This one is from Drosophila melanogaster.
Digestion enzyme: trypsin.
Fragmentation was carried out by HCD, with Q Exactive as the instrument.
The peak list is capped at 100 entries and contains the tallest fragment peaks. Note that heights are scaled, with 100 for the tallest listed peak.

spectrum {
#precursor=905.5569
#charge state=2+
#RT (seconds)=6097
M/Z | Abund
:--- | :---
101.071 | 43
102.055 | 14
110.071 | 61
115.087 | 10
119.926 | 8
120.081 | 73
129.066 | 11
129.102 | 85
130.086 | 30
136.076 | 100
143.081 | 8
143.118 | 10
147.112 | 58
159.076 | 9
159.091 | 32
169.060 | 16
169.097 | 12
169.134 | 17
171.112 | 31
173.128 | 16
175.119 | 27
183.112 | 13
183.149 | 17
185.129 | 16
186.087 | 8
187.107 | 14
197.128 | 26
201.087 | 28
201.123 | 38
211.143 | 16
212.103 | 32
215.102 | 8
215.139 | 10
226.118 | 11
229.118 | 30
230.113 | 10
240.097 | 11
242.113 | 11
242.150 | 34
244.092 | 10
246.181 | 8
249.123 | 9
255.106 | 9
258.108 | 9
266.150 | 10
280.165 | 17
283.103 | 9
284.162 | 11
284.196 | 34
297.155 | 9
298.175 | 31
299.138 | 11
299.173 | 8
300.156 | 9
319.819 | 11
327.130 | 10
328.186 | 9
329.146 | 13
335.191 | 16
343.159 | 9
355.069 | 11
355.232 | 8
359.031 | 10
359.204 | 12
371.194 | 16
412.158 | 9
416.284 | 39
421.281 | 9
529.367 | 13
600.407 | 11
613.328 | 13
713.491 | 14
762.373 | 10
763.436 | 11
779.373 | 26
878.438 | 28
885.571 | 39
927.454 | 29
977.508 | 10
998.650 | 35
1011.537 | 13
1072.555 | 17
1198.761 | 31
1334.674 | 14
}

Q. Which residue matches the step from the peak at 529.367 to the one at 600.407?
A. With a residue mass of 71.037, alanine (A) matches the gap of 71.040.

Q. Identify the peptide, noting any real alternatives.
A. IGIAEQSLLTALAIGLVK
Chance of being right: 0.99

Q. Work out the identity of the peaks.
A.
  101.071 immonium Q
  102.055 immonium E
  129.102 y1-H2O
  130.086 y1-NH3
  143.118 a2
  147.112 y1
  171.112 b2
  242.150 int(GIA)
  246.181 y2
  284.196 b3
  329.146 int(AEQ)
  355.232 b4
  371.194 int(GIAE)
  416.284 y4
  529.367 y5
  600.407 y6
  713.491 y7
  885.571 y9
  998.650 y10
  1198.761 y12

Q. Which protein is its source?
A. DNA ligase 1 (DNAlig1, Q9W1H4), residues 286 to 303.

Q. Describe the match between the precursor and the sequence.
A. The theoretical m/z is 905.5560, which gives an error of +0.9 ppm.

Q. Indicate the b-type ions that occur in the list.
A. b2, b3 and b4.

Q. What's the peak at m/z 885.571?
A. m/z 885.571 is labelled y9, which refers to the last 9 residues (TALAIGLVK), charge 1+.